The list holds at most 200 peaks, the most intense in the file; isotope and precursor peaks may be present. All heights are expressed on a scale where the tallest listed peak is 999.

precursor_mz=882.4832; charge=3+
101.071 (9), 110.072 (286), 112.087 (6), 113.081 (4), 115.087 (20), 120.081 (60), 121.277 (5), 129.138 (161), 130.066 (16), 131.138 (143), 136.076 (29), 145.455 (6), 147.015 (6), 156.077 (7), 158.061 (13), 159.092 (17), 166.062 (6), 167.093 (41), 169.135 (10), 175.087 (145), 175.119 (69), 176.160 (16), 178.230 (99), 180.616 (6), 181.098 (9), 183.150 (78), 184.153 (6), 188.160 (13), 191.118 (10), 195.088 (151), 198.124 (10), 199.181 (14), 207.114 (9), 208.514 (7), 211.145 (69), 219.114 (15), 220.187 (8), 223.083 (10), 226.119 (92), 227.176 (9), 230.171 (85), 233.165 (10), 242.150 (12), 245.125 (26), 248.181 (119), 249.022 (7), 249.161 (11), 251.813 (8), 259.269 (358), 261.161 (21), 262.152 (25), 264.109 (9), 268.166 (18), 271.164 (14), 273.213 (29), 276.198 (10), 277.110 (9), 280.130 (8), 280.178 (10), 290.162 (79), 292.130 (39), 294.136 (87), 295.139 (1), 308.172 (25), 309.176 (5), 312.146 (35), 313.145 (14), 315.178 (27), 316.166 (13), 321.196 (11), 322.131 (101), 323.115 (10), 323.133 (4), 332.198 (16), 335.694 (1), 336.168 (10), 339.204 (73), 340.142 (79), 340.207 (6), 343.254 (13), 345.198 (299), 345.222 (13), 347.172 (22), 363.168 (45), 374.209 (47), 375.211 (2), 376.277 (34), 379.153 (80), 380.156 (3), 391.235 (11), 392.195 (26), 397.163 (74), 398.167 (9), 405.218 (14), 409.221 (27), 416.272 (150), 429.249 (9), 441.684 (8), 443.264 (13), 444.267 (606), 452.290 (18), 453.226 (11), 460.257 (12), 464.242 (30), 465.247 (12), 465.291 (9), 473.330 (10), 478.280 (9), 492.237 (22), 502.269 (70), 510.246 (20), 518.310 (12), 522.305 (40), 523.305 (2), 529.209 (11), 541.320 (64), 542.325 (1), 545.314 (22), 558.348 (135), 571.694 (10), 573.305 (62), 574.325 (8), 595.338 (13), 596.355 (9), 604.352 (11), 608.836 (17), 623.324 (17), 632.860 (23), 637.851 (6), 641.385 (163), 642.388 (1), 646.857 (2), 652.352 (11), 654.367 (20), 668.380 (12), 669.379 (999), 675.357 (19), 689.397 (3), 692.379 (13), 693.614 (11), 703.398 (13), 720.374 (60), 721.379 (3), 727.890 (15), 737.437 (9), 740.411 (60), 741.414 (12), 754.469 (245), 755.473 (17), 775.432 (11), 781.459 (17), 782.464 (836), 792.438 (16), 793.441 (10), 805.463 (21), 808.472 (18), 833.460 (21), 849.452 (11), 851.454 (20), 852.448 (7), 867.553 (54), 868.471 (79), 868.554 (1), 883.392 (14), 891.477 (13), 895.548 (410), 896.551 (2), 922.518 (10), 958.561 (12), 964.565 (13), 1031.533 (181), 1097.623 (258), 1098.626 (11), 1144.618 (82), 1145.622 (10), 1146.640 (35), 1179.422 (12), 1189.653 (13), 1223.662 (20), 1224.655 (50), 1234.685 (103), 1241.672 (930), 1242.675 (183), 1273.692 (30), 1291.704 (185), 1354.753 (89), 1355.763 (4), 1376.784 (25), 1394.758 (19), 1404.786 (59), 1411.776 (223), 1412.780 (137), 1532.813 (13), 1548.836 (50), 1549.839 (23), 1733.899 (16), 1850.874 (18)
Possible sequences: {"(+229.16)-DVPQLIW(+15.99)HGLPLYQAFLFSR": 0.90}
PTMs: a TMT 6/10/11-plex tag on the N-terminus and oxidation on W7 | Formula: C125[13C]4H190N29[15N]O30 | Calculated monoisotopic mass: 2644.4369 Da | Matched intensity: 80% | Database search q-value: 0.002 | Protein: Pyruvate dehydrogenase E1 component subunit alpha (pdhA, P21881) | Location: 107-126 | Measured neutral mass: 2644.428 Da | Order not shown by the fragments: A15-F16
Fragment annotation: immonium Q = 101.071, immonium H = 110.072, immonium R-NH3 = 112.087, immonium F = 120.081, reporter = 129.138, reporter = 131.138, immonium Y = 136.076, immonium W = 159.092, int(HG-CO) = 167.093, y1 = 175.119, int(LP-CO) = 183.150, int(LP-CO) iso1 = 184.153, int(AF-CO) = 191.118, int(HG) = 195.088, int(PQ-CO) = 198.124, int(LI-CO) = 199.181, int(LP) = 211.145, int(AF) = 219.114, int(PQ) = 226.119, int(LI) = 227.176, tag ion = 230.171, int(FL-CO) = 233.165, int(QL) = 242.150, y2-NH3 = 245.125, int(FL) = 261.161, y2 = 262.152, int(GLP) = 268.166, int(YQ) = 292.130, int(HGL) = 308.172, int(HGL) iso1 = 309.176, int(W(+15.99)H-CO) = 312.146, int(IW(+15.99)) = 316.166, int(AFL) = 332.198, int(PQL) = 339.204, int(W(+15.99)H) = 340.142, int(PQL) iso1 = 340.207, b1 = 345.198, int(QAF) = 347.172, int(YQA) = 363.168, int(PLY) = 374.209, int(PLY) iso1 = 375.211, y3-NH3 = 392.195, int(W(+15.99)HG) = 397.163, int(W(+15.99)HG) iso1 = 398.167, int(LYQ) = 405.218, y3 = 409.221, a2 = 416.272, int(LIW(+15.99)) = 429.249, b2 = 444.267, int(PQLI) = 452.290, int(IW(+15.99)H) = 453.226, int(QAFL) = 460.257, int(PLYQ) = 502.269, int(IW(+15.99)HG) = 510.246, y4 = 522.305, y4 iso1 = 523.305, b3 = 541.320, b3 iso1 = 542.325, int(PLYQA) = 573.305, b8-H2O++ = 608.836, a4 = 641.385, a4 iso1 = 642.388, b4-NH3 = 652.352, int(PQLIW(+15.99)) = 654.367, b4 = 669.379, int(PLYQAF) = 720.374, int(PLYQAF) iso1 = 721.379, y6 = 740.411, y6 iso1 = 741.414, a5 = 754.469, a5 iso1 = 755.473, b5 = 782.464, a6 = 867.553, y7 = 868.471, a6 iso1 = 868.554, b6 = 895.548, b6 iso1 = 896.551, y8 = 1031.533, b7 = 1097.623, b7 iso1 = 1098.626, y9 = 1144.618, y9 iso1 = 1145.622, y10-H2O = 1223.662, y10-NH3 = 1224.655, b8 = 1234.685, y10 = 1241.672, y10 iso1 = 1242.675, b9-H2O = 1273.692, b9 = 1291.704, y11 = 1354.753, y11 iso1 = 1355.763, y12-NH3 = 1394.758, b10 = 1404.786, y12 = 1411.776, y12 iso1 = 1412.780, y13 = 1548.836, y13 iso1 = 1549.839, y14-NH3 = 1733.899

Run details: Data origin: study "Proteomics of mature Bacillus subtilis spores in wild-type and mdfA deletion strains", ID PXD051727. The analysed material came from Bacillus subtilis PY79. Sample conditions: strain: PY79; material: mature spores; extract: high pH reversed-phase peptide fraction; fraction: 8. Enzyme: trypsin. Measured on Orbitrap Fusion.